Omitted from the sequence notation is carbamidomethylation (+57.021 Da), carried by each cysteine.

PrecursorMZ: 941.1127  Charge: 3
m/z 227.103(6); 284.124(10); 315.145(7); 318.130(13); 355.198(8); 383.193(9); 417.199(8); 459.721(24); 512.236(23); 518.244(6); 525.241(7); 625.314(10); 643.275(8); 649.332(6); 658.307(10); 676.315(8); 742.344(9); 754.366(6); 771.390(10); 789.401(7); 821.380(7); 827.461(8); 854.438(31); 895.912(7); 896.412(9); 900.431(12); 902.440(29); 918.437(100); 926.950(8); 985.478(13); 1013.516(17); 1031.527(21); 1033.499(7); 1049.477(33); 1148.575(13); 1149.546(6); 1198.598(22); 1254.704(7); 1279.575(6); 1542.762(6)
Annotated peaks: [(227.10, "internal-PE"), (284.12, "internal-PEG"), (318.13, "b3"), (383.19, "internal-PEGV"), (417.20, "b4"), (459.72, "y8++"), (512.24, "internal-PEGVE"), (518.24, "b5"), (525.24, "y9++"), (643.28, "internal-PEGVEM"), (649.33, "y5"), (658.31, "b7-H2O"), (676.32, "b7"), (771.39, "b8-H2O"), (789.40, "b8"), (821.38, "y7"), (854.44, "y8-CH4SO"), (895.91, "y16++"), (896.41, "y16++ isotope"), (900.43, "b9-H2O"), (918.44, "b9"), (985.48, "y9-CH4SO"), (1013.52, "b10-H2O"), (1031.53, "b10"), (1049.48, "y9"), (1279.58, "y11"), (1542.76, "b15")]
Call: TTDVTGTIELPEGVEMVMPGDNIQM[Oxidation]K
P(correct): 0.98
Other contenders: none close
PTMs: oxidation on M25
Molecular formula: C118H197N29O44S3
Calculated monoisotopic mass: 2820.3231 Da
Mass error: -2.4 ppm
Share of listed intensity explained: 75%

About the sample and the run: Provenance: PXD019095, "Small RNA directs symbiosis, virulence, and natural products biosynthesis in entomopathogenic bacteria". Sample from Photorhabdus laumondii. Enzyme used for proteolysis: trypsin. Recorded on Q Exactive.